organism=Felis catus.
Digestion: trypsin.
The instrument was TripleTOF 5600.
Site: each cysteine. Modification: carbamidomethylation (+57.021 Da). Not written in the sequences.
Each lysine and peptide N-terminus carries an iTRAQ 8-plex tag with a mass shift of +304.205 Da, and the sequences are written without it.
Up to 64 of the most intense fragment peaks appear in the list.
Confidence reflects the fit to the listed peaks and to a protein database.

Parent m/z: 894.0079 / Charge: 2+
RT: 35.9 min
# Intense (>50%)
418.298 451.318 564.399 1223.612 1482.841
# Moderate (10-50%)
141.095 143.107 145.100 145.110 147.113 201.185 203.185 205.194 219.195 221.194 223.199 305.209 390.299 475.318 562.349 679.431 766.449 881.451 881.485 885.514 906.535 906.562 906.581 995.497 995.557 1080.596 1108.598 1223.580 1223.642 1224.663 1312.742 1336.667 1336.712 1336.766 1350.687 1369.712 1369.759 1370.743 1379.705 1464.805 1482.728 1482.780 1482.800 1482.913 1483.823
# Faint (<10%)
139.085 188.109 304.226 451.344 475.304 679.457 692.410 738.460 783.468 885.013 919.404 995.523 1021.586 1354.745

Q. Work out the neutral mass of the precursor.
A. 1786.001 Da, found by subtracting 1.00728 from the m/z and multiplying the difference by 2.

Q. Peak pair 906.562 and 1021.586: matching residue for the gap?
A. The residue matching the gap of 115.024 is aspartate (D), residue mass 115.027.

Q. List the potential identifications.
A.
- IGSGFDNIDIK (99%)

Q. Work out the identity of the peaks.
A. y1 at 451.318 | y2 at 564.399 | y3 at 679.431 | y5 at 906.562 | y6 at 1021.586 | y10 at 1369.712 | b1 at 418.298 | b2 at 475.318 | b3 at 562.349 | b5 at 766.449 | b6 at 881.451 | b7 at 995.497 | b8 at 1108.598 | b9 at 1223.612 | b10 at 1336.712 | a1 at 390.299 | a8 at 1080.596 | precursor-H2O^2 at 885.013 | precursor-NH3^2 at 885.514

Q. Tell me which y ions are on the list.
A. y1, y2, y3, y5, y6 and y10.

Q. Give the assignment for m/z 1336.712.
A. m/z 1336.712 is due to b10, that is, the first 10 residues (IGSGFDNIDI), charge 1+.

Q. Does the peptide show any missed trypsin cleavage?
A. No site was missed.

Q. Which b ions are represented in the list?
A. b1, b2, b3, b5, b6, b7, b8, b9 and b10.